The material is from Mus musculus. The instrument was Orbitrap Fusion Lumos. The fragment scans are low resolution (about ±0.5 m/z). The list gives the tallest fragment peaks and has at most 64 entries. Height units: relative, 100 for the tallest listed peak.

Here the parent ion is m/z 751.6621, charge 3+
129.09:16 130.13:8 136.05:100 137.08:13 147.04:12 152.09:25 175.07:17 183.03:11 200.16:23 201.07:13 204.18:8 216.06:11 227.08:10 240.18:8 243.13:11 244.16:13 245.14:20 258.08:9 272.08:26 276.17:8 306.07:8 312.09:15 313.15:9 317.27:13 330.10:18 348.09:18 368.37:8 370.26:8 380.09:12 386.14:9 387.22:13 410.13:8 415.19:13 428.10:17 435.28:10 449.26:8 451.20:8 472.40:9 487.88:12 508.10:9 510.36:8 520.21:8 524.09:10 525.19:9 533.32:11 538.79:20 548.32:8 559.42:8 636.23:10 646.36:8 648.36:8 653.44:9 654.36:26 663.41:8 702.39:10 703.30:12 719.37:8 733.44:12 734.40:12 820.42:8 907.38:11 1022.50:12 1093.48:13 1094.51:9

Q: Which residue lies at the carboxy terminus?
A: Lysine, written K.

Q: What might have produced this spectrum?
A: AQNTPS(ph)PGQAQADSSSLEQEK (prob. 95%); else AQNT(ph)PSPGQAQADSSSLEQEK (prob. 5%)
Localization is not certain.

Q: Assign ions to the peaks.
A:
  147.04 y1
  276.17 y2
  533.32 y4
  646.36 y5
  733.44 y6
  820.42 y7
  907.38 y8
  1022.50 y9
  1093.48 y10
  200.16 b2
  415.19 b4
  129.09 y1-H2O
  386.14 y3-H2O
  183.03 b2-NH3
  368.37 b8-H3PO4++
  387.22 y3-NH3 or a4
  1094.51 y10 iso1

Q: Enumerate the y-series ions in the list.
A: y1, y2, y4, y5, y6, y7, y8, y9 and y10.

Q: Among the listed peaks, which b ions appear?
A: b2 and b4.

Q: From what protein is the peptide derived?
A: Myotubularin-related protein 5 (Sbf1, Q6ZPE2), residues 1223 to 1243.